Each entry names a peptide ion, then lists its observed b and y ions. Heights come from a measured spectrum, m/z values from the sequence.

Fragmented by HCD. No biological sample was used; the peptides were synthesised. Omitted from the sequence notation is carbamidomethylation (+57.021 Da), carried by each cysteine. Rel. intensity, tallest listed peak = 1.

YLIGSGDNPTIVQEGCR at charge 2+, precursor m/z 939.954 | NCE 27
{"mz": 175.119, "int": 0.05} y1
{"mz": 277.155, "int": 0.77} b2
{"mz": 335.150, "int": 0.03} y2
{"mz": 390.239, "int": 0.09} b3
{"mz": 392.171, "int": 0.25} y3
{"mz": 447.260, "int": 0.06} b4
{"mz": 521.214, "int": 0.22} y4
{"mz": 530.266, "int": 0.07} y9^2
{"mz": 534.292, "int": 0.03} b5
{"mz": 587.288, "int": 0.02} y10^2
{"mz": 591.314, "int": 0.02} b6
{"mz": 649.272, "int": 0.55} y5
{"mz": 706.341, "int": 0.09} b7
{"mz": 716.828, "int": 0.03} y13^2
{"mz": 745.339, "int": 0.15} y14^2
{"mz": 748.341, "int": 1.00} y6
{"mz": 801.881, "int": 0.33} y15^2
{"mz": 820.384, "int": 0.16} b8
{"mz": 858.423, "int": 0.03} y16^2
{"mz": 861.425, "int": 0.18} y7
{"mz": 917.436, "int": 0.02} b9
{"mz": 962.472, "int": 0.12} y8
{"mz": 1018.484, "int": 0.05} b10
{"mz": 1059.525, "int": 0.95} y9
{"mz": 1131.568, "int": 0.07} b11
{"mz": 1173.568, "int": 0.26} y10
{"mz": 1230.636, "int": 0.04} b12
{"mz": 1288.595, "int": 0.08} y11
{"mz": 1345.616, "int": 0.22} y12
{"mz": 1358.695, "int": 0.01} b13
{"mz": 1432.649, "int": 0.16} y13
{"mz": 1487.738, "int": 0.01} b14
{"mz": 1489.670, "int": 0.39} y14
{"mz": 1602.754, "int": 0.10} y15

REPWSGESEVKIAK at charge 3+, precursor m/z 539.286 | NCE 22
{"mz": 147.113, "int": 0.34} y1
{"mz": 218.150, "int": 0.19} y2
{"mz": 279.702, "int": 0.13} y5^2
{"mz": 285.145, "int": 0.12} b4^2
{"mz": 286.151, "int": 0.13} b2
{"mz": 328.661, "int": 0.07} b5^2
{"mz": 331.234, "int": 0.09} y3
{"mz": 344.224, "int": 0.03} y6^2
{"mz": 357.172, "int": 0.05} b6^2
{"mz": 383.204, "int": 0.07} b3
{"mz": 387.740, "int": 1.00} y7^2
{"mz": 421.693, "int": 0.26} b7^2
{"mz": 452.261, "int": 0.16} y8^2
{"mz": 459.329, "int": 0.23} y4
{"mz": 465.209, "int": 0.19} b8^2
{"mz": 480.772, "int": 0.49} y9^2
{"mz": 524.288, "int": 0.49} y10^2
{"mz": 529.731, "int": 0.15} b9^2
{"mz": 558.397, "int": 0.39} y5
{"mz": 569.283, "int": 0.45} b4
{"mz": 579.265, "int": 0.07} b10^2
{"mz": 643.312, "int": 0.08} b11^2
{"mz": 656.315, "int": 0.38} b5
{"mz": 665.854, "int": 0.12} y12^2
{"mz": 687.440, "int": 0.21} y6
{"mz": 699.854, "int": 0.28} b12^2
{"mz": 713.337, "int": 0.35} b6
{"mz": 735.373, "int": 0.69} b13^2
{"mz": 774.472, "int": 0.56} y7
{"mz": 842.379, "int": 0.40} b7
{"mz": 903.515, "int": 0.11} y8
{"mz": 960.536, "int": 0.19} y9
{"mz": 1047.568, "int": 0.05} y10
{"mz": 1058.454, "int": 0.11} b9
{"mz": 1157.522, "int": 0.08} b10

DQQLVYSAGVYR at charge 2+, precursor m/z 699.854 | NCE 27
{"mz": 175.119, "int": 0.03} y1
{"mz": 244.093, "int": 0.27} b2
{"mz": 338.182, "int": 0.10} y2
{"mz": 372.151, "int": 0.50} b3
{"mz": 437.251, "int": 0.02} y3
{"mz": 485.235, "int": 0.40} b4
{"mz": 494.272, "int": 0.14} y4
{"mz": 565.309, "int": 0.13} y5
{"mz": 578.311, "int": 0.02} y10^2
{"mz": 584.304, "int": 0.13} b5
{"mz": 652.341, "int": 0.34} y6
{"mz": 747.367, "int": 0.03} b6
{"mz": 815.405, "int": 1.00} y7
{"mz": 834.399, "int": 0.01} b7
{"mz": 914.473, "int": 0.62} y8
{"mz": 1027.557, "int": 0.30} y9
{"mz": 1155.616, "int": 0.16} y10

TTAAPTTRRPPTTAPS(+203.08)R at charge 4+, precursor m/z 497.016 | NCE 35
{"mz": 203.103, "int": 0.09} b2
{"mz": 515.264, "int": 0.04} y8^2
{"mz": 527.294, "int": 0.59} b10^2
{"mz": 547.629, "int": 0.14} y13^3
{"mz": 562.283, "int": 0.03} y3
{"mz": 571.308, "int": 0.22} y14^3
{"mz": 594.987, "int": 1.00} y15^3
{"mz": 628.669, "int": 0.36} y16^3
{"mz": 633.320, "int": 0.01} y4
{"mz": 712.386, "int": 0.05} b14^2
{"mz": 734.368, "int": 0.02} y5
{"mz": 760.913, "int": 0.04} b15^2
{"mz": 820.939, "int": 0.01} y13^2
{"mz": 1029.521, "int": 0.03} y8